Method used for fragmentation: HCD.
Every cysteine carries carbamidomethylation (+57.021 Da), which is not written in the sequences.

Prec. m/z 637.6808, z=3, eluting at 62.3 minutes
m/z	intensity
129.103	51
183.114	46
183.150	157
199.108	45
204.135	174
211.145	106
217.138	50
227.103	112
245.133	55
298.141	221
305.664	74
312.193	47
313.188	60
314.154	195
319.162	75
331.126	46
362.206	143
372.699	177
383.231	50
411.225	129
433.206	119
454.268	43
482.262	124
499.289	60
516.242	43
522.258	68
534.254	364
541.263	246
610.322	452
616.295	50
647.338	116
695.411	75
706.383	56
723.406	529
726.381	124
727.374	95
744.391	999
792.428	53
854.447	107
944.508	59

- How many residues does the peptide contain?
  Number of residues: 18.

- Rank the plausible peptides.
  1. PEALAQLMLSIPLTNDGK (0.99)

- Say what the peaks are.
  204.14 = y2, 319.16 = y3, 433.21 = y4, 534.25 = y5, 647.34 = y6, 744.39 = y7, 372.70 = y7^2+, 944.51 = y9, 227.10 = b2, 298.14 = b3, 411.23 = b4, 482.26 = b5, 610.32 = b6, 723.41 = b7, 854.45 = b8, 129.10 = y1-H2O, 516.24 = y5-H2O, 726.38 = y7-H2O, 706.38 = b7-NH3, 199.11 = a2, 383.23 = a4, 454.27 = a5, 695.41 = a7, 183.15 = internal IP-CO, 211.15 = internal IP, 217.14 = internal LM-CO, 245.13 = internal LM, 312.19 = internal PLT, 313.19 = internal LAQ, 331.13 = internal TND, 541.26 = internal PLTND